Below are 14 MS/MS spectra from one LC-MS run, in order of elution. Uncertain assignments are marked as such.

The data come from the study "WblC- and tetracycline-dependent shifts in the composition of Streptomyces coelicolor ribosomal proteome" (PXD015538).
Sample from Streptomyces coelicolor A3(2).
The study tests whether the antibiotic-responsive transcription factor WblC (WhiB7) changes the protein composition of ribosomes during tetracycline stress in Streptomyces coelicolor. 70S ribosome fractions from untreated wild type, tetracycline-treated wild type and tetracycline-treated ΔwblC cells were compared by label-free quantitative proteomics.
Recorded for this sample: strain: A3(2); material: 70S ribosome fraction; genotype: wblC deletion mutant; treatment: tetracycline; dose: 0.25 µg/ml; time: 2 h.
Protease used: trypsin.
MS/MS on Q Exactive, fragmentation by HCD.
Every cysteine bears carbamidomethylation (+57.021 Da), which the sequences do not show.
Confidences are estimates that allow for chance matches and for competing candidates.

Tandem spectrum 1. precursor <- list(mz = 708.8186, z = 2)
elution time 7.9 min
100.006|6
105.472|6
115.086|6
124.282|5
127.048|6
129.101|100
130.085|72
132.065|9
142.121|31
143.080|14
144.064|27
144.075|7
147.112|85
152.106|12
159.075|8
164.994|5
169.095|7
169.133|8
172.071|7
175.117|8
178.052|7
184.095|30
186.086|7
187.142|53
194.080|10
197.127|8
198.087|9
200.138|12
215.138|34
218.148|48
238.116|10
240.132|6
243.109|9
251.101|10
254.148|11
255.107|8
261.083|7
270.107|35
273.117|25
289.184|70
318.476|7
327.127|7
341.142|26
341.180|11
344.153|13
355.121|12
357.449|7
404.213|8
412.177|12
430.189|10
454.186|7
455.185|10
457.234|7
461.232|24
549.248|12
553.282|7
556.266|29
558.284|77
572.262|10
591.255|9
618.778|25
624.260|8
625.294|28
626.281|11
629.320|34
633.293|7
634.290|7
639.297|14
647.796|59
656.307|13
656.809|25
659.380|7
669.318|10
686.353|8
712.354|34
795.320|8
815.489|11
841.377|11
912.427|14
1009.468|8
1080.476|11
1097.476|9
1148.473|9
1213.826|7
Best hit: none found

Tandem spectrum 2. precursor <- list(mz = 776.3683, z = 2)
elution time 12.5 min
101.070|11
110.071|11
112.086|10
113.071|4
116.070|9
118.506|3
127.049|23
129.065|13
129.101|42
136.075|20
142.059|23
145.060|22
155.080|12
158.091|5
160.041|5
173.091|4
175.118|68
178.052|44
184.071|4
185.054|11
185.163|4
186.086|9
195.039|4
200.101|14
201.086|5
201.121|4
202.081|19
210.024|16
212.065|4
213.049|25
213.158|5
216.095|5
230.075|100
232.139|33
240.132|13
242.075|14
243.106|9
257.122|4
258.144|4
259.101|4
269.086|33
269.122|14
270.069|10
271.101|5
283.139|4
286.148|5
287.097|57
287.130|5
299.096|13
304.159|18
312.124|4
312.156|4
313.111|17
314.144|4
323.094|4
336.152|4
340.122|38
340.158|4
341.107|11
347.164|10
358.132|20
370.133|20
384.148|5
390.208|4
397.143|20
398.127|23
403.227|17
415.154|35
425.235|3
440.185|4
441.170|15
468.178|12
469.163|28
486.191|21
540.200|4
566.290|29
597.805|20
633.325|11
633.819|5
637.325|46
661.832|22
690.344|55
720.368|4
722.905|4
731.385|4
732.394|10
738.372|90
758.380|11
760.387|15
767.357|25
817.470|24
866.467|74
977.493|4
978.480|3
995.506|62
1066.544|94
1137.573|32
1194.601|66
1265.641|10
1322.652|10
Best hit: unassigned

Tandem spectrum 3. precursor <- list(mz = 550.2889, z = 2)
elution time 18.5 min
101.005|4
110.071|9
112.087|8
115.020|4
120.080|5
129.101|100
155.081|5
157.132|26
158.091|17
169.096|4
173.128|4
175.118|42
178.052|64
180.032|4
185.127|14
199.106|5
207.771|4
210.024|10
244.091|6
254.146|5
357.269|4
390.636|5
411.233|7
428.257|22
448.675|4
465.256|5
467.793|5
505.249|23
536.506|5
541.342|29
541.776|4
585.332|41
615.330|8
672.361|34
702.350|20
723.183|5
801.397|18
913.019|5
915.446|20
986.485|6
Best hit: LANESPELAR
Probability: 98%
Alternative assignments: none
Formula: C46H78N14O17
Theoretical neutral mass: 1098.5669 Da
Taxon: Streptomyces coelicolor
Labelled peaks:
112.087  R-NH3 immonium
157.132  a2
158.091  y1-NH3
175.118  y1
185.127  b2
541.776  prec-NH3^2
585.332  y5
672.361  y6
801.397  y7
915.446  y8
986.485  y9

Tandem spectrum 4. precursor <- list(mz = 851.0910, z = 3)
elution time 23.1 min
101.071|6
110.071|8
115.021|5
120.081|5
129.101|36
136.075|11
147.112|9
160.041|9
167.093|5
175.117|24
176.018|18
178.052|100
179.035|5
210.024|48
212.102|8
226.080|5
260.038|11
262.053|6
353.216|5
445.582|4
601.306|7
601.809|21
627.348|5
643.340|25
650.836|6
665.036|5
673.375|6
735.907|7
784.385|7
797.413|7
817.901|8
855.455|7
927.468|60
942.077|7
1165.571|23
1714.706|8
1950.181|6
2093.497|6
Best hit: unidentified

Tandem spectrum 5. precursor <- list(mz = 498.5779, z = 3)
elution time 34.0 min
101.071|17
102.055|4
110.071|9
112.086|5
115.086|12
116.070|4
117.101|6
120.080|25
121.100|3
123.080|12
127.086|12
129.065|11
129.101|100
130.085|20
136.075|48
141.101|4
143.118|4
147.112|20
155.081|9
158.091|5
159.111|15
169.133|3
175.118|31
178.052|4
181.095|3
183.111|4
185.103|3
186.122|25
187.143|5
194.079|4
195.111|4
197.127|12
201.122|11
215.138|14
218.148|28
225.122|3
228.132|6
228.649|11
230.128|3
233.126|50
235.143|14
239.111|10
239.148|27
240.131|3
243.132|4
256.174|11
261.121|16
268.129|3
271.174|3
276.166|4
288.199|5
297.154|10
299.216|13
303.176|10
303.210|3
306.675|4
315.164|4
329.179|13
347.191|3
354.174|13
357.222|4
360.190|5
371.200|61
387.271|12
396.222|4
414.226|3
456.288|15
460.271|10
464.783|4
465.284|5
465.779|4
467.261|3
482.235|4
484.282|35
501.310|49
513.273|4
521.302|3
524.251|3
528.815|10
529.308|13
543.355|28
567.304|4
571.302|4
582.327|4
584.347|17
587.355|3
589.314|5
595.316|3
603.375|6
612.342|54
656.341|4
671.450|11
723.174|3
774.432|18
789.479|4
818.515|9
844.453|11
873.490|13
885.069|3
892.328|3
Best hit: no reliable match

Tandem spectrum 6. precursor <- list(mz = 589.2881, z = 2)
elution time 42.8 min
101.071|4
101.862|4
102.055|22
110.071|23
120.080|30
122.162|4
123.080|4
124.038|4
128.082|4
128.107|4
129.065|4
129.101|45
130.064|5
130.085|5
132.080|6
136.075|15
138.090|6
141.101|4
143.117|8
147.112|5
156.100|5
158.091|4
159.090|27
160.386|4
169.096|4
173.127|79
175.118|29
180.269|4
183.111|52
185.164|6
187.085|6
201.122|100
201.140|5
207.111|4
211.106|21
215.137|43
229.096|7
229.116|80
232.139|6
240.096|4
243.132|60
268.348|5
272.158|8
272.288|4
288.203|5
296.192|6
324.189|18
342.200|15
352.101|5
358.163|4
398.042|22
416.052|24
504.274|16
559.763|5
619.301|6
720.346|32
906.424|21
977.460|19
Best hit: SLAWTDETVR
Probability: 80%
Alternative assignments: none
Labelled peaks:
102.055  E immonium
158.091  y1-NH3
159.090  W immonium
173.127  a2
175.118  y1
183.111  b2-H2O
201.122  b2
272.158  b3
504.274  y4
619.301  y5
720.346  y6
906.424  y7
977.460  y8

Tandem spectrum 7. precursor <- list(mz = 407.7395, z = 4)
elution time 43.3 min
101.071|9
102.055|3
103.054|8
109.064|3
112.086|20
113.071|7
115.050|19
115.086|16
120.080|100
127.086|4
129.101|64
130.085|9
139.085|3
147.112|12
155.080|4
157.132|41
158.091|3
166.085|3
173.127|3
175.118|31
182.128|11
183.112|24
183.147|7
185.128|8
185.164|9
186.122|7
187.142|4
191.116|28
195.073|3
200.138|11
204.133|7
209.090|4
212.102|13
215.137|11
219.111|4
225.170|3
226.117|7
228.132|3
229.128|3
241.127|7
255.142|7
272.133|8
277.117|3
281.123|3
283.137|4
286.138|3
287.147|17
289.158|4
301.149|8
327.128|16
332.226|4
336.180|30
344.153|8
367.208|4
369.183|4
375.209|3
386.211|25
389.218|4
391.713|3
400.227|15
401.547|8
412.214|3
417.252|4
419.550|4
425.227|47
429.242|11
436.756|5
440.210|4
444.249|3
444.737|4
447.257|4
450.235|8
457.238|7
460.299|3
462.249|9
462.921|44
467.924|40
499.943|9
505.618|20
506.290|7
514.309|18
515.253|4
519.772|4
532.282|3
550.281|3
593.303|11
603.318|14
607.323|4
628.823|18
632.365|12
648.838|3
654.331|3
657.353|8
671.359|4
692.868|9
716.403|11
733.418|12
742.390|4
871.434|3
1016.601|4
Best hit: K[+42.0106]GDLVQVITGKDKGK
Probability: 85%
Alternative assignments: none
Formula: C71H126N20O23
Theoretical neutral mass: 1626.9305 Da
Taxon: Streptomyces coelicolor
Labelled peaks:
101.071  Q immonium
129.101  y1-H2O
130.085  y1-NH3
147.112  y1
186.122  y2-H2O
200.138  a2
204.133  y2
228.132  b2
332.226  y3
367.208  y7^2
429.242  y4-H2O
447.257  y4
632.365  y6
733.418  y7

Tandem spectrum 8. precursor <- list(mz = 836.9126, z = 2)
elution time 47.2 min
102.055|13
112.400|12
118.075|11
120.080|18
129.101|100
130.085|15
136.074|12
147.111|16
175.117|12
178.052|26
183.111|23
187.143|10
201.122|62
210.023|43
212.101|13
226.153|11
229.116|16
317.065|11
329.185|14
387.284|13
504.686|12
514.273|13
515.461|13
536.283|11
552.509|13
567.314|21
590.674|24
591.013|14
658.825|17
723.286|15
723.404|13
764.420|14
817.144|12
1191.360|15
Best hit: no reliable match

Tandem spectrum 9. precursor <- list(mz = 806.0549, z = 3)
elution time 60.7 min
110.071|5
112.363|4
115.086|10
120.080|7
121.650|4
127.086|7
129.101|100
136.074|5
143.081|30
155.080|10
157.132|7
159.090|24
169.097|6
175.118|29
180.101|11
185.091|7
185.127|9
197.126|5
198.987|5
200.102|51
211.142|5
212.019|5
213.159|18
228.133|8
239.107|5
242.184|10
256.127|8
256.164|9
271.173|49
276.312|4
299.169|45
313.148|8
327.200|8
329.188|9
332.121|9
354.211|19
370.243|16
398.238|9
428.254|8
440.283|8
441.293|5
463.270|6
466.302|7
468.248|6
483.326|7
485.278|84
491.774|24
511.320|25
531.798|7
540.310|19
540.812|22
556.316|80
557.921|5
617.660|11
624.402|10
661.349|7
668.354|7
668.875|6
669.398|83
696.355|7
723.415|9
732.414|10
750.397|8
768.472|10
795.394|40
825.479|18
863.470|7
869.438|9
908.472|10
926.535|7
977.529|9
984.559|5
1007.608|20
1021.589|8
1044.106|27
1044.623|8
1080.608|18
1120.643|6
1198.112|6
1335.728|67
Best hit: no reliable match

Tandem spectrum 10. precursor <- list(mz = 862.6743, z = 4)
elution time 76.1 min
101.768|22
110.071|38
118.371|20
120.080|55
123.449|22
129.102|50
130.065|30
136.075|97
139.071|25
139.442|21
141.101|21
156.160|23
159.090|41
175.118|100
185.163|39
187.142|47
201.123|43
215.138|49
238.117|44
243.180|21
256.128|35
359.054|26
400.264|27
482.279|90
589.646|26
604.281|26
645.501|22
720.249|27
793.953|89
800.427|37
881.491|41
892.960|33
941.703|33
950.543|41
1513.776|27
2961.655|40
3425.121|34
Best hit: no confident match

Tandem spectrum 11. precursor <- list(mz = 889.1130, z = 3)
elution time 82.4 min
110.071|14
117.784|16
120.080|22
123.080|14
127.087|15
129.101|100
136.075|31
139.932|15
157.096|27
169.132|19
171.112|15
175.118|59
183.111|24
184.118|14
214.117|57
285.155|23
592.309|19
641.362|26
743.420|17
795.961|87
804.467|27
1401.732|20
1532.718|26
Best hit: unassigned

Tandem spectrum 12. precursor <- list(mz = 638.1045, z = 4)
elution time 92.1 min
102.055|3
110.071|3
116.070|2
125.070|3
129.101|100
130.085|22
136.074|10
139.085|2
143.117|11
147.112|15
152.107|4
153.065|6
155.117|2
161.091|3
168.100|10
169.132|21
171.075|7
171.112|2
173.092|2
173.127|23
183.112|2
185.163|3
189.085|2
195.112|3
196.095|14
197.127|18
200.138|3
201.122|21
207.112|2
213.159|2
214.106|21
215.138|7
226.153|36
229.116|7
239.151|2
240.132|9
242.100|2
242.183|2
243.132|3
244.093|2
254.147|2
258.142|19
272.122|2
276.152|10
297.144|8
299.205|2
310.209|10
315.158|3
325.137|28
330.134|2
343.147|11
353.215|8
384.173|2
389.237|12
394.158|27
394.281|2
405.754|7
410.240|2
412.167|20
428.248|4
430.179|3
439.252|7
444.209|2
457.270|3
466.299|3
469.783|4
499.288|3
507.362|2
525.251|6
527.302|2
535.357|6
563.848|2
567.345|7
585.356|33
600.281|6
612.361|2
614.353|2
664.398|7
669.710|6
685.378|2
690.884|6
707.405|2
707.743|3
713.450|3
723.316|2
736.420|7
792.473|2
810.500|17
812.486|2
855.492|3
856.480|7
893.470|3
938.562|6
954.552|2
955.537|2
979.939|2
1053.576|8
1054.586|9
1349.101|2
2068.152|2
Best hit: unassigned

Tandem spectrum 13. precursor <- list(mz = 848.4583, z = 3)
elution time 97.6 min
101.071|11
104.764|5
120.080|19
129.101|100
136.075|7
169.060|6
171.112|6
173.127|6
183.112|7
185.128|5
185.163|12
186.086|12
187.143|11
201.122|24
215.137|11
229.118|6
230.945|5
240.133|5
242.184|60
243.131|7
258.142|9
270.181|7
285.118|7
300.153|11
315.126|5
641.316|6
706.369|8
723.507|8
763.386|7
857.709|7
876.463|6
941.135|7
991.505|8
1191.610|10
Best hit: no peptide assigned

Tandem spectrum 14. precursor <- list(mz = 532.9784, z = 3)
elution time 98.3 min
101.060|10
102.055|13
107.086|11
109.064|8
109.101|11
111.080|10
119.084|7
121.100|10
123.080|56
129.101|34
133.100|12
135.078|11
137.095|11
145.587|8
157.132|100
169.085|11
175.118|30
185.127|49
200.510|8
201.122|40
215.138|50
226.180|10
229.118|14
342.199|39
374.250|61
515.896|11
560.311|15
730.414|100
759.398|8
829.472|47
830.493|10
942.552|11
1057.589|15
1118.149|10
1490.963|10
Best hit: ALELLDLVGLADKAR
Probability: 98%
Alternative assignments: none
Formula: C71H125N19O22
Theoretical neutral mass: 1595.9247 Da
Taxon: Streptomyces coelicolor
Labelled peaks:
102.055  E immonium
157.132  a2
175.118  y1
185.127  b2
201.122  internal LD-CO
229.118  internal LD
342.199  internal LLD
374.250  y3
560.311  y5
730.414  y7
829.472  y8
1057.589  y10